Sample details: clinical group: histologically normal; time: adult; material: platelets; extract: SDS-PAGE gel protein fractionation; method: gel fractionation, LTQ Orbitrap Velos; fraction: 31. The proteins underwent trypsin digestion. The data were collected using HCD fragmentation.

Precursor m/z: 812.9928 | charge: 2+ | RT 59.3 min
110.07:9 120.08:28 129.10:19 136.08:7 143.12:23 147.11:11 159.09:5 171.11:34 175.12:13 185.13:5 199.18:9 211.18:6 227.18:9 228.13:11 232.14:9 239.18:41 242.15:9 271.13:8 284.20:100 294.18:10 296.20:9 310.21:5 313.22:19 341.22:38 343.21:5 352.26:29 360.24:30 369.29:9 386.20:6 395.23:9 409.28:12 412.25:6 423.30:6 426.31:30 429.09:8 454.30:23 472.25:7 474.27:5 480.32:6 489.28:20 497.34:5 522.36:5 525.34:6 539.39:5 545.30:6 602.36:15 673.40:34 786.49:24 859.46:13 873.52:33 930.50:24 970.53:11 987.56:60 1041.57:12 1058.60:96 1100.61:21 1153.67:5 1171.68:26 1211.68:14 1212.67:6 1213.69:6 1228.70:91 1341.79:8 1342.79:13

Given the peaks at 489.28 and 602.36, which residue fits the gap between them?
Measured gap 113.08 versus residue mass 113.08: a match to leucine or isoleucine (L/I).

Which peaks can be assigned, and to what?
m/z 129.10: y1-18
m/z 143.12: a2
m/z 147.11: y1
m/z 171.11: b2
m/z 185.13: internal LA
m/z 199.18: internal LL-28
m/z 227.18: internal LL
m/z 242.15: internal GLA
m/z 284.20: b3
m/z 341.22: internal GLLG
m/z 343.21: y3-17
m/z 360.24: y3
m/z 386.20: internal LANS
m/z 426.31: a5
m/z 454.30: b5
m/z 472.25: y4-17
m/z 489.28: y4
m/z 602.36: y5
m/z 673.40: y6
m/z 786.49: y7
m/z 873.52: y8
m/z 970.53: y9-17
m/z 987.56: y9
m/z 1041.57: y10-17
m/z 1058.60: y10
m/z 1153.67: y11-18
m/z 1171.68: y11
m/z 1211.68: y12-17
m/z 1228.70: y12
m/z 1341.79: y13
m/z 1342.79: y13 13C

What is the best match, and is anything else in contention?
LGLLGLANSLAIEGRK
Certainty: 99%
Other possibilities: none

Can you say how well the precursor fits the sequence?
The theoretical value, m/z 812.9909, yields a relative error of +2.4 ppm.

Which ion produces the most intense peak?
Assignment for m/z 284.20: b3, i.e. the first 3 residues (LGL), charge 1+.